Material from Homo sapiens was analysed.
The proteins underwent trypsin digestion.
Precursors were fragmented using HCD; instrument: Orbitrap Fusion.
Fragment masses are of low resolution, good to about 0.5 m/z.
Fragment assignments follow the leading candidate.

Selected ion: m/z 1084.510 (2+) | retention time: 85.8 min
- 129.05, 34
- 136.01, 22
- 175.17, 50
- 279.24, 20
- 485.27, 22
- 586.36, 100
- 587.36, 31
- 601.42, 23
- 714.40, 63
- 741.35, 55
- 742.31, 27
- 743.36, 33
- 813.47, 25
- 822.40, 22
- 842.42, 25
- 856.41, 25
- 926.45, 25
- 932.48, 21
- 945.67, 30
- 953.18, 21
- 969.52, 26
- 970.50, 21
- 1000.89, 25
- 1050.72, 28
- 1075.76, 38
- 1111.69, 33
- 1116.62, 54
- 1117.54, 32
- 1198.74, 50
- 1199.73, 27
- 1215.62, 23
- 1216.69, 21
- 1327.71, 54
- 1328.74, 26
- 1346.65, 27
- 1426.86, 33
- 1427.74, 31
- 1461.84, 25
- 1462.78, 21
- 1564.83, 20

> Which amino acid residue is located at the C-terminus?
Arginine, R.

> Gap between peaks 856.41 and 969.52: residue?
The gap amounts to 113.11; the matching residue is leucine or isoleucine (L/I) at residue mass 113.08.

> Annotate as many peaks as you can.
175.17 [y1], 279.24 [b2], 586.36 [y4-18], 587.36 [y4-18 isotope], 741.35 [y5], 742.31 [y5 isotope], 822.40 [b7], 856.41 [y6], 945.67 [y15^2+], 969.52 [y7], 1075.76 [p-18^2+], 1116.62 [y8], 1117.54 [y8 isotope], 1215.62 [y9], 1216.69 [y9 isotope], 1346.65 [y10], 1461.84 [y11], 1462.78 [y11 isotope], 1564.83 [b13]

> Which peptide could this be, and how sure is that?
YDVDTLDMVFLDHWKDR
Chance of being right: 99%